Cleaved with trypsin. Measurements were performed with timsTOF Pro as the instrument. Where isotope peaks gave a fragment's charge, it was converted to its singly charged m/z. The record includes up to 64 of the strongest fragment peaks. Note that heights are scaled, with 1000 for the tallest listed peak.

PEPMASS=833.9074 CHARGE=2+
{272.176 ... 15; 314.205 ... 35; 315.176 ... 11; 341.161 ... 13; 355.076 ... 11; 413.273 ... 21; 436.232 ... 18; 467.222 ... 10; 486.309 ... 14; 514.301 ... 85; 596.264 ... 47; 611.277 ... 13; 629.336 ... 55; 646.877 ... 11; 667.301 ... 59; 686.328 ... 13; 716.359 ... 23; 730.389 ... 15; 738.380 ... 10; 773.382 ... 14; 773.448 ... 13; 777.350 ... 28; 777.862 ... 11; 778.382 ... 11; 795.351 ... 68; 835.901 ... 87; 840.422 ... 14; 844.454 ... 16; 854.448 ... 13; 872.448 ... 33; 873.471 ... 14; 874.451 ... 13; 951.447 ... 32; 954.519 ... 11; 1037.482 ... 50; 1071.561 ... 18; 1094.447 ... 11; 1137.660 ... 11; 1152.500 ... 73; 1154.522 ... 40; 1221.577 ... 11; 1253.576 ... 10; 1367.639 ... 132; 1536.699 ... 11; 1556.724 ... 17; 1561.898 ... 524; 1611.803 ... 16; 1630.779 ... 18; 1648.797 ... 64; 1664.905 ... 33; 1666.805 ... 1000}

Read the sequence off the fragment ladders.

Precursor neutral mass is 1665.800 Da (m/z 833.9074, charge state 2+).

Take water plus a proton (19.018) as the start and read the y series from the C-terminus:
y ion 436.232: +417.214 = a gap, left open
y ion 596.264: +160.032 = C(+57.02)
y ion 667.301: +71.037 = A
y ion 795.351: +128.050 = Q
y ion 951.447: +156.096 = a gap (could be R, or G + V, in either order)
y ion 1367.639: +416.192 = a gap, left open
Whole peptide (MH+) minus the last y ion: 299.17 = a gap (could be L/I + W, in either order)

b-ion ladder, read starting at the N-terminus, from a single proton (1.007):
b ion 514.301: +513.294 = a gap, left open
b ion 629.336: +115.035 = D
b ion 716.359: +87.023 = S
b ion 773.382: +57.023 = G
b ion 872.448: +99.066 = V
b ion 1071.561: +199.113 = a gap (could be A + K, or A + Q, in either order)

Joining the ladders at b 514.301 and y 1367.639: 214.13 = a gap (could be L/I + T, in either order)

Together the steps give [299.17 Da][214.13 Da]DSGVQAC[+57.0215][417.214 Da], with each open stretch written as its mass.

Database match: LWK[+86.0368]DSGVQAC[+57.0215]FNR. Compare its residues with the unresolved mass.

The gap of 299.17 is LW, calculated 299.163.
The gap of 214.13 is K[+86.0368], calculated 214.132.
The gap of 417.214 is FNR, calculated 417.212.
The whole peptide comes to 1665.793 Da, against 1665.800 measured.

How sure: 0.90
Assigned peaks: 436.232: y3+ | 596.264: y4+ | 667.301: y5+ | 795.351: y6+ | 951.447: y8+ | 1367.639: y11+ | 777.350: y12++ | 514.301: b3+ | 629.336: b4+ | 716.359: b5+ | 773.382: b6+ | 872.448: b7+ | 1071.561: b9+ | 1536.699: y12-NH3+ | 854.448: b7-H2O+ | 272.176: a2+ | 486.309: a3+ | 844.454: a7+ | 1666.805: parent+